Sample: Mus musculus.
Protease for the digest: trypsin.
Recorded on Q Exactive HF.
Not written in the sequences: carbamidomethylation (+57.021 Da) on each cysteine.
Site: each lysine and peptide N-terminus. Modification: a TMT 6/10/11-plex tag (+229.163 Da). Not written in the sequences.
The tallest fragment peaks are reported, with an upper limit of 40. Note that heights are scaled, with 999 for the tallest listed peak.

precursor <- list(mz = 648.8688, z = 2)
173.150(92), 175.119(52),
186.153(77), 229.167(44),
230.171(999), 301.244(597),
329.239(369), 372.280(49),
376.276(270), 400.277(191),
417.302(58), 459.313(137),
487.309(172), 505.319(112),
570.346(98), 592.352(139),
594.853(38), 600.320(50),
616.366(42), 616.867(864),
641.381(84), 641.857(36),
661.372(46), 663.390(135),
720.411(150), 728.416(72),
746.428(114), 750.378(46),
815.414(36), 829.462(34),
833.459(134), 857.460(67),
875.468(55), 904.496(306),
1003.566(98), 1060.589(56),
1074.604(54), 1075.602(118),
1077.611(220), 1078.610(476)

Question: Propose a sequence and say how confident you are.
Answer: VASM[Oxidation]ASEK - secure, 99%

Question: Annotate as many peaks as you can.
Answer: tag ion 230.171 | parent-CH4SO 2+ 616.867 | a1 301.244 | b1 329.239 | y7-CH4SO 904.496 | y1 376.276 | b2 400.277 | b3 487.309 | y3 592.352 | a3 459.313 | y4 663.390 | y6-CH4SO 833.459 | y5-CH4SO 746.428 | y2 505.319 | b4-CH4SO 570.346 | b5-CH4SO 641.381 | b6-CH4SO 728.416 | b7-CH4SO 857.460 | a2 372.280